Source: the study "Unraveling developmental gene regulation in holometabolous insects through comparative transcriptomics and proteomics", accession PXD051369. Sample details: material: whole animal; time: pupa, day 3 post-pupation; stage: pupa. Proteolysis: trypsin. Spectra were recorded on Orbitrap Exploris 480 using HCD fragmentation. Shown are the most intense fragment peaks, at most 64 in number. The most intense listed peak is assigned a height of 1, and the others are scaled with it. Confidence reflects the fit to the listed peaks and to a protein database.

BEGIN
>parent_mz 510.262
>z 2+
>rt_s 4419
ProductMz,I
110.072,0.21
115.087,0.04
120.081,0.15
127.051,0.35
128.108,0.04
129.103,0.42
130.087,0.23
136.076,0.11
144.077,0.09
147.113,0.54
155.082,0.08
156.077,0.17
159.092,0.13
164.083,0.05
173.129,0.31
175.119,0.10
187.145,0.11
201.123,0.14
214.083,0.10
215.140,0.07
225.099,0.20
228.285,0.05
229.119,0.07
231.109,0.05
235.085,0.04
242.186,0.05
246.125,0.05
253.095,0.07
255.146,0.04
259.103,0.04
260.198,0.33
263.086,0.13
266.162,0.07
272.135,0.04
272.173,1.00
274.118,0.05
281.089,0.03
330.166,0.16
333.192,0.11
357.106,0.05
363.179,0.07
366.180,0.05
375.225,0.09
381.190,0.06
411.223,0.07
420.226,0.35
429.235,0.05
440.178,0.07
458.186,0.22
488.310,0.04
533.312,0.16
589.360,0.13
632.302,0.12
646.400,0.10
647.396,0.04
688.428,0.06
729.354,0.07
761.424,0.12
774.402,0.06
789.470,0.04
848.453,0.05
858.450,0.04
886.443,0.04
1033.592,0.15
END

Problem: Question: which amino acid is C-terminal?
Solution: K, lysine.

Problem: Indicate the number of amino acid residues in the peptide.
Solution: It has 8 residues.

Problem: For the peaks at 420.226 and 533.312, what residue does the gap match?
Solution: The separation is 113.086, consistent with leucine or isoleucine (L/I) at residue mass 113.084.

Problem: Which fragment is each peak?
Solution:
* 129.103 = y1-H2O
* 130.087 = y1-NH3
* 144.077 = a1
* 147.113 = y1
* 159.092 = W immonium
* 231.109 = a2
* 259.103 = b2
* 333.192 = y2
* 357.106 = b3-NH3
* 420.226 = y3
* 429.235 = int. SDLI
* 533.312 = y4
* 646.400 = y5
* 761.424 = y6
* 848.453 = y7

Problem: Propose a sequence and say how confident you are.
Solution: [+57.0215]-NSDLISWK
Estimated confidence: 85%